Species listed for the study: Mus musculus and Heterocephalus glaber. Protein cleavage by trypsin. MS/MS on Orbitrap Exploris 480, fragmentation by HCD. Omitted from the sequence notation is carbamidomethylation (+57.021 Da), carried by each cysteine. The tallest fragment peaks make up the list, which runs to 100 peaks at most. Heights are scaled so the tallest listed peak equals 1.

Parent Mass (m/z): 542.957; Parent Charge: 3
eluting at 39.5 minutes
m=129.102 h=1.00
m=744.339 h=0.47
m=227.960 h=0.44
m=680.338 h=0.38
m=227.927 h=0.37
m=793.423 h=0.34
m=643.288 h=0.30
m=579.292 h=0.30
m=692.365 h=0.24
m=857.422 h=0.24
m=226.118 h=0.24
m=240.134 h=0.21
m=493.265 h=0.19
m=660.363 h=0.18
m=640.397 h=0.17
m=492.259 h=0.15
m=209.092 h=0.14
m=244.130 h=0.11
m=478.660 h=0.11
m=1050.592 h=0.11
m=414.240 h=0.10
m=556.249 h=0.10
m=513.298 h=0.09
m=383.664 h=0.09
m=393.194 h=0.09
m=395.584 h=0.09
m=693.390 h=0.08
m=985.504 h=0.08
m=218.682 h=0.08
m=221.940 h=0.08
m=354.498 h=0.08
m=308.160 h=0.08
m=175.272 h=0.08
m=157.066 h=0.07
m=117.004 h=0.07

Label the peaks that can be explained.
393.194 y3+ +AM[+15.9949]R | 556.249 y4+ +Y | 643.288 y5+ +S | 744.339 y6+ +T | 857.422 y7+ +L | 985.504 y8+ +K | 493.265 y8++ | 692.365 y12++ | 244.130 b2+ +DK | 414.240 b4+ +GL | 513.298 b5+ +V | 492.259 y4-CH4SO+ | 579.292 y5-CH4SO+ | 680.338 y6-CH4SO+ | 793.423 y7-CH4SO+ | 226.118 b2-H2O+

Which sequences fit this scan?
#1 DKGLVEKLTSYAM[+15.9949]R | 99%

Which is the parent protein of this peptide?
Trifunctional enzyme subunit alpha, mitochondrial (HADHA, G5CBK7, Heterocephalus glaber), residues 261 to 274.

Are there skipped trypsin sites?
The number of missed sites is 2: after K2 and K7.

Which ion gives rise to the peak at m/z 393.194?
m/z 393.194 is assigned as y3+, that is, the last 3 residues (AMR), charge 1+.

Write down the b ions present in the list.
b2, b4 and b5.